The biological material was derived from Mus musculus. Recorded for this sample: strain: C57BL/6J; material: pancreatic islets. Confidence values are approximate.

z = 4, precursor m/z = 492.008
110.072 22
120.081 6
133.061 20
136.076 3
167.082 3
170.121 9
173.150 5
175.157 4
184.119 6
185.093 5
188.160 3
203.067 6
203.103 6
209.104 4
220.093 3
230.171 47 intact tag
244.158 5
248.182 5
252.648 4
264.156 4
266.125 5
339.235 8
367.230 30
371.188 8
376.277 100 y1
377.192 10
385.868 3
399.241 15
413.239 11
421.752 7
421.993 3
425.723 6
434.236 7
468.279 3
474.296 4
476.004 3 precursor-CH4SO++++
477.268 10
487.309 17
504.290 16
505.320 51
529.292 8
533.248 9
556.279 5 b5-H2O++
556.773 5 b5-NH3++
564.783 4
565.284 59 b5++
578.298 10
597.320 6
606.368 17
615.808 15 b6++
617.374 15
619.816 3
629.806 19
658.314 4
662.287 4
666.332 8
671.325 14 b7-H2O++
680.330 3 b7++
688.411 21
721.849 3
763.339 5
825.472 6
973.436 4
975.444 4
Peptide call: (tmt)-K(tmt)S(ph)VEM(ox)TEDDK(tmt) 40% or (tmt)-K(tmt)SVEM(ox)T(ph)EDDK(tmt) 15% or (tmt)-GPDDDPATLFEMAK(tmt) 15% or something else 30%
Neutral mass: 1964.003 Da